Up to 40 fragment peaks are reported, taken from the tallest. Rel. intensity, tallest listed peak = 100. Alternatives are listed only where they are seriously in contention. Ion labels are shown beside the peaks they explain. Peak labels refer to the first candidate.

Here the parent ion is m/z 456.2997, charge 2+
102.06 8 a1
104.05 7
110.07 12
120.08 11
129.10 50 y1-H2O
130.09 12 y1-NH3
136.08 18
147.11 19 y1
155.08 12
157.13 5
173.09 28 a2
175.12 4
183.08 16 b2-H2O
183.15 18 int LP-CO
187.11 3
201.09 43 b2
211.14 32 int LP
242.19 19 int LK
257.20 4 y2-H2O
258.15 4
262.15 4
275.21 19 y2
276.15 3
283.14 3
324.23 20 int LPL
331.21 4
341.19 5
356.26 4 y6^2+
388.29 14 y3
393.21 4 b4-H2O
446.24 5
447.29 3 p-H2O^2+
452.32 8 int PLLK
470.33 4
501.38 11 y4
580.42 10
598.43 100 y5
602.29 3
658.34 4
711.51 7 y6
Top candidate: EALPLLKK [99%]
Modifications: none
Formula: C43H78N10O11
Theoretical neutral mass: 910.5852 Da
Precursor mass error: -0.3 ppm
Cleavages seen: 6 of 7
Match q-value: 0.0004
Measured neutral mass: 910.585 Da
Stretches of unproven order: E1-A2

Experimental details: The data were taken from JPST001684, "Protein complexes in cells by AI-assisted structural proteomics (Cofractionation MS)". The sample material stems from Bacillus subtilis subsp. subtilis str. 168. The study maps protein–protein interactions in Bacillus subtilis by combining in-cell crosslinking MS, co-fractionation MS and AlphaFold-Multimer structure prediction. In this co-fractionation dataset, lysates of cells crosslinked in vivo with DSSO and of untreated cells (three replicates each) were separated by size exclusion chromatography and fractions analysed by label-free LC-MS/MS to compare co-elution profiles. Sample conditions: strain: 168. The peptides come from proteins digested with trypsin. Instrument | Q Exactive.